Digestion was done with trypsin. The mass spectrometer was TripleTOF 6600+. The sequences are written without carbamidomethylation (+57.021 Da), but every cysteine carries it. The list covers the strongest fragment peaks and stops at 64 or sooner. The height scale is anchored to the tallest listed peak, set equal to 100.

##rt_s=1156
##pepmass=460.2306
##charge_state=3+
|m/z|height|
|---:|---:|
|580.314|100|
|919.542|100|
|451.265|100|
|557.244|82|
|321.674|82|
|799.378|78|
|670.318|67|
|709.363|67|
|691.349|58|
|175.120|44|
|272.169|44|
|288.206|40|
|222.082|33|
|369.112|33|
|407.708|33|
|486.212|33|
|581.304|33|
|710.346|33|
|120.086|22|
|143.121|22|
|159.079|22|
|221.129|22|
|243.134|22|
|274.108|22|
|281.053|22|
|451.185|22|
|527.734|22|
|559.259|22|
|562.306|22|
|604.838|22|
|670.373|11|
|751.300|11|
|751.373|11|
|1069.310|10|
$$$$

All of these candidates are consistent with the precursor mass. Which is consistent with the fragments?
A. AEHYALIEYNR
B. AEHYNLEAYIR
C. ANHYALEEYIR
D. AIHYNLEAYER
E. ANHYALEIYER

ANHYALEEYIR, labeled C. Match counts for b and y ions: 1 for A, 3 for B, 9 for C, 1 for D and 7 for E.

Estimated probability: 99%
Identified fragments: {"175.12": "y1", "243.13": "internal LE", "288.21": "y2", "451.27": "y3", "486.21": "b4", "557.24": "b5", "562.31": "y4-H2O", "580.31": "y4", "670.32": "b6", "691.35": "y5-H2O", "709.36": "y5", "799.38": "b7"}